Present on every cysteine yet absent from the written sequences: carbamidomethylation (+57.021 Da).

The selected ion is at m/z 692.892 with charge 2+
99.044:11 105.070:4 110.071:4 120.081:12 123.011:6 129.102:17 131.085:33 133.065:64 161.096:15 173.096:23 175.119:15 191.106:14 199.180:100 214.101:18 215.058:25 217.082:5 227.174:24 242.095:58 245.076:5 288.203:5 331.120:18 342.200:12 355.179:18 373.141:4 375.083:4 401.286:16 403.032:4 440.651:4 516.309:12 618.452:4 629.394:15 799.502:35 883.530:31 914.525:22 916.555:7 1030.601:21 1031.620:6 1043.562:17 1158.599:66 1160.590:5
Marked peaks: 175.119: y(1), 199.180: a(2), 217.082: int(DE-CO), 227.174: b(2), 245.076: int(DE), 288.203: y(2), 342.200: b(3), 401.286: y(3), 516.309: y(4), 629.394: y(5), 799.502: y(7), 914.525: y(8), 1043.562: y(9), 1158.599: y(10)
Candidate: IIDEDGLLN(+0.98)LIR (90%)
Modified residues: deamidation on N9 | Elemental formula: C61H105N15O21 | Monoisotopic mass: 1383.7609 Da | Backbone bonds with an ion: 9 of 11 | Neutral mass: 1383.769 Da | Residues the ladder does not order: G6-L7

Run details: Source organism: Homo sapiens. Sample details: method: label-free. Protease: trypsin. Precursors were fragmented using HCD.